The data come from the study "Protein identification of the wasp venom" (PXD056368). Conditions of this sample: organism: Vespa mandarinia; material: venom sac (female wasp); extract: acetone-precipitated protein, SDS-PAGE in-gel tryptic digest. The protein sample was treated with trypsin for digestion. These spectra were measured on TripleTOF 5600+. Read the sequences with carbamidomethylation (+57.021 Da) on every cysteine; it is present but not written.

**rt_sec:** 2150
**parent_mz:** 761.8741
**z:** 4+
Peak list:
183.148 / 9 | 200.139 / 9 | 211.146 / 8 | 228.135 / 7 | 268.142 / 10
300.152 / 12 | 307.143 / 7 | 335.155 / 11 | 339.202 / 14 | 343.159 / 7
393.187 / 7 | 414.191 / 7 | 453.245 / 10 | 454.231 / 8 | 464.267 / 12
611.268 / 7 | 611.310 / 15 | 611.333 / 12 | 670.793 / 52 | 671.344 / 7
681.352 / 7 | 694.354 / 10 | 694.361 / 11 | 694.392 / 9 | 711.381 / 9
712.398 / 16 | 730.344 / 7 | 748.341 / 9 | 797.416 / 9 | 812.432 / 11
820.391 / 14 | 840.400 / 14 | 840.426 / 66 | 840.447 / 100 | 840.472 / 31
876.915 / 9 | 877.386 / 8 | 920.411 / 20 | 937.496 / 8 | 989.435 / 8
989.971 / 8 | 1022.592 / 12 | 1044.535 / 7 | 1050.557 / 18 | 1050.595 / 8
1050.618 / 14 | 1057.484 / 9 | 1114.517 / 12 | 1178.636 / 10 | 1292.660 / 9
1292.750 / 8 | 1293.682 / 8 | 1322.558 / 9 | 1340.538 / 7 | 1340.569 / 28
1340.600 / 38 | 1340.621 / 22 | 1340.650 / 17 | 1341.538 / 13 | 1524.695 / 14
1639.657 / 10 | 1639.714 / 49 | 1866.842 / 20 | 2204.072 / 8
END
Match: (-17.03)-QRPVFTQPLQNIDAIPEGHTAHFECR
Probability: 99%
PTMs: cyclisation to pyroglutamate on the N-terminus; Theoretical neutral mass: 3043.4723 Da; Share of listed intensity explained: 48%; Precursor neutral mass: 3043.467 Da; Residues the ladder does not order: Q1-R2, T6-Q7, A14-I15, P16-G18, T20-H22, F23-E24, C25-R26
Ions assigned: y2 335.155 | y4 611.268 | y7 920.411 | y8 1057.484 | y11 1340.569 | y11++ 670.793 | y13 1524.695 | y14 1639.714 | y15++ 876.915 | y16 1866.842 | y23++ 1340.650 | b2 268.142 | b4 464.267 | b5 611.333 | b7 840.426 | b8 937.496 | b9 1050.557 | b10 1178.636 | b11 1292.660 | y11-H2O 1322.558 | y17-NH3++ 989.435 | b6-H2O 694.361 | internal-PL-CO 183.148 | internal-NI-CO 200.139 | internal-PL 211.146 | internal-NI 228.135 | internal-QPL 339.202 | internal-PLQN 453.245